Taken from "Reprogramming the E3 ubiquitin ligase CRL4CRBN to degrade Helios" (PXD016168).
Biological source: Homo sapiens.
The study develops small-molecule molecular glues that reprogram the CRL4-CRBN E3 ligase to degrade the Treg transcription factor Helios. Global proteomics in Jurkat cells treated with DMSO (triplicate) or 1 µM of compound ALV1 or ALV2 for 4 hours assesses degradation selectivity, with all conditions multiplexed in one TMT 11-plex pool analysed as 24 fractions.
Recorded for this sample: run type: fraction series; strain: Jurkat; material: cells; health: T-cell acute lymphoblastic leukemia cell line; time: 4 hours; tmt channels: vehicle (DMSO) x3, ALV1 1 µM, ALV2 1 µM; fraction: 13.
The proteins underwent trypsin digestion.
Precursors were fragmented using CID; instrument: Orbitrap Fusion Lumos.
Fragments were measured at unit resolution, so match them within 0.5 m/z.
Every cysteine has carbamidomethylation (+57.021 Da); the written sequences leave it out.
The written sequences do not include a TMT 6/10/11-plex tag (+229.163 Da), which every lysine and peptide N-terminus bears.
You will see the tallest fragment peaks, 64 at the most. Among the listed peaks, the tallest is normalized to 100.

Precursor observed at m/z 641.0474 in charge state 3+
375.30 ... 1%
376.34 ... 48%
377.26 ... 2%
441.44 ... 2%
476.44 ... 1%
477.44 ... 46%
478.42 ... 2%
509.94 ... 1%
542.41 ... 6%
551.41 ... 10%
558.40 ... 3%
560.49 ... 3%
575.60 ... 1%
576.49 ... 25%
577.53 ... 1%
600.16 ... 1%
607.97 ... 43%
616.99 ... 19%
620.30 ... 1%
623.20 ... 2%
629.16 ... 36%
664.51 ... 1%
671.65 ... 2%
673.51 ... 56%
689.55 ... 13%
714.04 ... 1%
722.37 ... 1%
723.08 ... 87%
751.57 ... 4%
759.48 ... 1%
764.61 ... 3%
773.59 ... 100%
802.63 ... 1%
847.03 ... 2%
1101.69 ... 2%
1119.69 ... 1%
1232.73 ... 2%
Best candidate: LSAGETETTLLVTK
Confidence in the match: strong, 90%
Competing matches: -
Formula: C79[13C]8H151N17[15N]2O28
Matched intensity: 87%
Source protein: GATOR2 complex protein MIOS (MIOS, Q9NXC5)
Residues: 163-176
Protein's organism: Homo sapiens
Neutral mass: 1920.120 Da
Residues whose order the peaks leave open: L1-T9
Peaks accounted for:
375.30 ... 1% [unassigned]
376.34 ... 48% [y1]
377.26 ... 2% [y1 M+1]
441.44 ... 2% [unassigned]
476.44 ... 1% [unassigned]
477.44 ... 46% [y2]
478.42 ... 2% [y2 M+1]
509.94 ... 1% [unassigned]
542.41 ... 6% [unassigned]
551.41 ... 10% [b9-H2O^2+]
558.40 ... 3% [unassigned]
560.49 ... 3% [b9^2+]
575.60 ... 1% [unassigned]
576.49 ... 25% [y3]
577.53 ... 1% [y3 M+1]
600.16 ... 1% [unassigned]
607.97 ... 43% [b10-H2O^2+]
616.99 ... 19% [b10^2+]
620.30 ... 1% [unassigned]
623.20 ... 2% [unassigned]
629.16 ... 36% [unassigned]
664.51 ... 1% [unassigned]
671.65 ... 2% [y4-H2O]
673.51 ... 56% [b11^2+]
689.55 ... 13% [y4]
714.04 ... 1% [unassigned]
722.37 ... 1% [unassigned]
723.08 ... 87% [b12^2+]
751.57 ... 4% [unassigned]
759.48 ... 1% [unassigned]
764.61 ... 3% [b13-H2O^2+]
773.59 ... 100% [b13^2+]
802.63 ... 1% [y5]
847.03 ... 2% [unassigned]
1101.69 ... 2% [unassigned]
1119.69 ... 1% [b9]
1232.73 ... 2% [b10]